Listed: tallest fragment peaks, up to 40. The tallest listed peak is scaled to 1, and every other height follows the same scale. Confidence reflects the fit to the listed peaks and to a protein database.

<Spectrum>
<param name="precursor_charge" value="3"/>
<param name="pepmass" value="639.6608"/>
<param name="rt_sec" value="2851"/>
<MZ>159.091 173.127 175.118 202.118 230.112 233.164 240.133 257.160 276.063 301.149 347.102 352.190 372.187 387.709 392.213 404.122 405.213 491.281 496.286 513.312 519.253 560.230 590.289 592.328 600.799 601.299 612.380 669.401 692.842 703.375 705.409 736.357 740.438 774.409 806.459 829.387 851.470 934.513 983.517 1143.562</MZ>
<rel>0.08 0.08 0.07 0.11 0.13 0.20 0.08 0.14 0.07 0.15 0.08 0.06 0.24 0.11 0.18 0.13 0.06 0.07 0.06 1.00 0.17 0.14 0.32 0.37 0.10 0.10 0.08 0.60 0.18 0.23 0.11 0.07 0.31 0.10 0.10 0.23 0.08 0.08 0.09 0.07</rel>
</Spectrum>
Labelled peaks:
* 513.312 = y4
* 669.401 = y6
* 590.289 = b6
* 740.438 = y7
* 372.187 = b4
* 703.375 = b7
* 519.253 = b5
* 301.149 = b3
* 257.160 = y4 2+
* 230.112 = b2
* 404.122 = int. C[Carbamidomethyl]DQ
* 202.118 = a2
* 774.409 = b8
* 983.517 = y9
* 612.380 = y5
* 347.102 = int. AC[Carbamidomethyl]D
* 851.470 = y8-NH3
* 276.063 = int. C[Carbamidomethyl]D
* 175.118 = y1
* 1143.562 = y10
* 496.286 = y4-NH3
Top candidate: [Carbamidomethyl]-TAAAFALAC[Carbamidomethyl]DQAGVPLQR [leaning, 70%]
Measured neutral mass: 1915.961 Da

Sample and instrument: organism=Mycolicibacterium smegmatis. Conditions of this sample: material: cells; genotype: ApeB-FLAG; treatment: anhydrotetracycline induction; dose: 10 ng/mL anhydrotetracycline; time: exponential phase (6 h); medium: Middlebrook 7H9 with 0.2% glycerol and 0.05% Tween 80; extract: anti-FLAG immunoprecipitation eluate. The proteins underwent trypsin digestion. The fragmentation method was HCD, and the measurements were made on Orbitrap Fusion Lumos.